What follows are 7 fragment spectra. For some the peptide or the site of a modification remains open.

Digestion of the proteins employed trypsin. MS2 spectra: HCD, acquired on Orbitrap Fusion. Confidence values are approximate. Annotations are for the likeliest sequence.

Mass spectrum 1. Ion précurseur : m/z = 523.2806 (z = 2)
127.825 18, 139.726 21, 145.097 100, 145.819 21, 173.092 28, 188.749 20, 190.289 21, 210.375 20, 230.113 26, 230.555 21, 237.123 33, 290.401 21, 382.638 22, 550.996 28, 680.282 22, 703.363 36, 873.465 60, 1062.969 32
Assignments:
703.363,y6
873.465,y8
173.092,b2
230.113,b3
145.097,a2
Possible peptides: {"TAGINEEIAK": "90%"}
Precursor mass error: +1.4 ppm
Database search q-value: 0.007
Order not shown by the fragments: T1-A2, N5-K10

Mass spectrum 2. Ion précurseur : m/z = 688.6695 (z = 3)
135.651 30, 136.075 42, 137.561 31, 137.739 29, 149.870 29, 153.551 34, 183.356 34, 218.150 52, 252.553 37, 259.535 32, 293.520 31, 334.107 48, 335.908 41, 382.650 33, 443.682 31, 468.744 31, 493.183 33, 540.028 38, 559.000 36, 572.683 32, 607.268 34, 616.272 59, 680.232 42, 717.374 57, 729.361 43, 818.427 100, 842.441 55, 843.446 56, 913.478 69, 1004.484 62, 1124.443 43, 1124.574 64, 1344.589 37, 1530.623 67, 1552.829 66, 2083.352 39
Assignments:
218.150,y2
717.374,y6
818.427,y7
1004.484,y9
616.272,b5
729.361,b6
842.441,b7
913.478,b8
334.107,internal AM[Oxidation]D
136.075,Imm-Y
843.446,b7 iso1
Possible peptides: {"YVDHTLLAM[Oxidation]DATEEQIAK": "90%"}
Precursor mass error: -0.7 ppm
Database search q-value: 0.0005
Order not shown by the fragments: Y1-T5, D10-A11, E13-I16, A17-K18

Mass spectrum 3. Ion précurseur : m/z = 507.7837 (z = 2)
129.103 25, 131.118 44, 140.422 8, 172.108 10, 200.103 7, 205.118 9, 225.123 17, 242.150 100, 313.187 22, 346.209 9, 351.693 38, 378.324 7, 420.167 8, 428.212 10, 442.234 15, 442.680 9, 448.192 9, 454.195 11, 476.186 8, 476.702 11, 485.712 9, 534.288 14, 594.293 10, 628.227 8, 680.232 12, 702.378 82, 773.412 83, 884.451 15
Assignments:
346.209,y3
534.288,y5
702.378,y7
351.693,y7++
773.412,y8
242.150,b2
313.187,b3
129.103,y1-H2O
884.451,y9-NH3
442.234,y9-H2O++
225.123,b2-NH3
172.108,internal QA-CO
200.103,internal QA
428.212,internal PATSA
Possible peptides: {"IQAPATSAQK": "90%"}
Precursor mass error: +2.3 ppm
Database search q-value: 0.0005
Order not shown by the fragments: I1-Q2, P4-A5, T6-S7, A8-K10

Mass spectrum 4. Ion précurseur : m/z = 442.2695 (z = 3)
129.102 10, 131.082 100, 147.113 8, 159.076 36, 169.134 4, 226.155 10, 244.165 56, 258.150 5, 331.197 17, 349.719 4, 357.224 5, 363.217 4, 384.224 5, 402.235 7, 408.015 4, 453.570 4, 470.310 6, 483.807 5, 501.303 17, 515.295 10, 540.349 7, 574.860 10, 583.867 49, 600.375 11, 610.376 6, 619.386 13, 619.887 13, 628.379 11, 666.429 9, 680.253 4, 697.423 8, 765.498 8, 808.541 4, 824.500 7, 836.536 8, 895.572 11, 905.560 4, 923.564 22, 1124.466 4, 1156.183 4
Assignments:
147.113,y1
244.165,y2
331.197,y3
402.235,y4
501.303,y5
600.375,y6
697.423,y7
483.807,y9++
540.349,y10++
583.867,y11++
619.386,y12++
159.076,b2
515.295,b5
258.150,b5++
628.379,b6
363.217,b7++
824.500,b8
923.564,b9
129.102,y1-H2O
226.155,y2-H2O
384.224,y4-H2O
574.860,y11-H2O++
610.376,b6-H2O
905.560,b9-H2O
131.082,a2
895.572,a9
357.224,internal SIR
470.310,internal SIRI
619.887,y12++ iso1
Possible peptides: {"SASIRIPVVASPK": "99%"}
Precursor mass error: -0.6 ppm
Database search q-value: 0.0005
Order not shown by the fragments: none

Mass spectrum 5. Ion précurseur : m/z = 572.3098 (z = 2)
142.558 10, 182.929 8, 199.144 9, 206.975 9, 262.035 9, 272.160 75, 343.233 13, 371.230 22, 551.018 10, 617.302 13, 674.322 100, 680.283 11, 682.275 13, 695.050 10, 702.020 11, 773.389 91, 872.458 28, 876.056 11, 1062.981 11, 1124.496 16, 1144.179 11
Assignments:
617.302,y7
674.322,y8
773.389,y9
272.160,b3
371.230,b4
872.458,b11
343.233,a4
199.144,internal VV
Possible peptides: {"TGLVVGSGGGSPR": "90%"}
Precursor mass error: +0.6 ppm
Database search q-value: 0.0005
Order not shown by the fragments: T1-L3, S7-S11, P12-R13

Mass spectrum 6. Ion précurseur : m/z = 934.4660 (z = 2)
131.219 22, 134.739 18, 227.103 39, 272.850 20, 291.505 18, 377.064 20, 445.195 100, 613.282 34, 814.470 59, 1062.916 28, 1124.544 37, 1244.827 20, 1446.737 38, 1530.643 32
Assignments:
445.195,y4
613.282,y6
814.470,b8
Possible peptides: {"LSIKEATAPEAGSPAPEAE": "60%"}

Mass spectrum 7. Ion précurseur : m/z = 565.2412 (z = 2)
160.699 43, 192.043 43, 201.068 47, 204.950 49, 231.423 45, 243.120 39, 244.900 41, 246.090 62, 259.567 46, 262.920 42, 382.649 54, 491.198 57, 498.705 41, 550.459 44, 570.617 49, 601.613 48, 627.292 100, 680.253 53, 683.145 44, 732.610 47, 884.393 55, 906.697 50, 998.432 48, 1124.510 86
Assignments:
627.292,y5
884.393,y7
998.432,y8
246.090,b2
Possible peptides: {"MNEQYSAMR": "90%"}
Precursor mass error: -1.2 ppm
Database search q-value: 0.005
Order not shown by the fragments: E3-Q4, Y5-R9